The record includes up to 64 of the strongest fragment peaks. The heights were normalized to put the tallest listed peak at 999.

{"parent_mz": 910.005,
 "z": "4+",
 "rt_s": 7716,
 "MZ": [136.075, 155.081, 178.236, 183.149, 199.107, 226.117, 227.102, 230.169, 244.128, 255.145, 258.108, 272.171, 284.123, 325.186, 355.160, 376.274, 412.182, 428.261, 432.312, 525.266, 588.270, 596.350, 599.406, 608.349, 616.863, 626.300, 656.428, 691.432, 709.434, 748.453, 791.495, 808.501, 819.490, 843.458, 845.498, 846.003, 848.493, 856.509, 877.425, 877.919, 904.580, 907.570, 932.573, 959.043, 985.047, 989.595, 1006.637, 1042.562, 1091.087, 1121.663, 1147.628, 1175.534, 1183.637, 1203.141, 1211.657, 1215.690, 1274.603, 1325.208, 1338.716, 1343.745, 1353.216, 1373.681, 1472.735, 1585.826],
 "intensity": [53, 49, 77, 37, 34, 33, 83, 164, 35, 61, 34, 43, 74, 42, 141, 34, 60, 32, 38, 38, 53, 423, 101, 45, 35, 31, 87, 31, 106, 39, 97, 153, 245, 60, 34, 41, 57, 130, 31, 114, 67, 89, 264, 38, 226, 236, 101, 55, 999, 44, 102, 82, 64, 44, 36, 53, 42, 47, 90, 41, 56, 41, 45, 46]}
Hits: {"AAVK[TMT6plex]GYLGPEQLPDC[Carbamidomethyl]LK[TMT6plex]GC[Carbamidomethyl]DVVVIPAGVPR": 0.99}
Mods: a TMT 6/10/11-plex tag on K4, carbamidomethylation on C15, a TMT 6/10/11-plex tag on K17 and carbamidomethylation on C19 | Intensity explained: 80% | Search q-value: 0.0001 | Organism: Felis catus | Residues the ladder does not order: A1-K4, P9-E10, C15-L16, G18-C19, P25-A26, G27-V28, P29-R30
Assignments: 1091.087 (y18++); 596.350 (y6); 932.573 (b7); 819.490 (b6); 989.595 (b8); 985.047 (y16++); 230.169 (intact tag); 808.501 (y8); 355.160 (internal PEQ); 709.434 (y7); 1147.628 (y19++); 1006.637 (y10); 599.406 (b4); 791.495 (a6); 1338.716 (y13); 907.570 (y9); 656.428 (b5); 227.102 (internal PE); 284.123 (internal GPE); 904.580 (a7); 255.145 (y2-NH3); 843.458 (internal PDC[Carbamidomethyl]LK[TMT6plex]); 412.182 (internal GPEQ); 848.493 (y14++); 1353.216 (y23++); 1042.562 (y17++); 136.075 (imm(Y)); 1215.690 (b10); 155.081 (internal GP); 608.349 (b10++); 1121.663 (y11); 1203.141 (y20-NH3++); 272.171 (y2); 325.186 (internal PAGV); 1343.745 (b11); 1211.657 (y20++); 258.108 (internal EQ); 199.107 (internal PE-CO); 226.117 (internal PAG); 428.261 (y4); 691.432 (internal K[TMT6plex]GYL)

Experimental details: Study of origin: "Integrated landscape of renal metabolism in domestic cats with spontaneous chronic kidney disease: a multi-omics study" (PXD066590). Material from Felis catus was analysed. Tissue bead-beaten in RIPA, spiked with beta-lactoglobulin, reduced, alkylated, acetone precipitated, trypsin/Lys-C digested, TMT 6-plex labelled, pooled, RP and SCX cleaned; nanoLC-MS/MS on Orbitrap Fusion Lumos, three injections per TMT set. Sample conditions: material: kidney cortex. The protease here was trypsin. MS used: Orbitrap Fusion Lumos.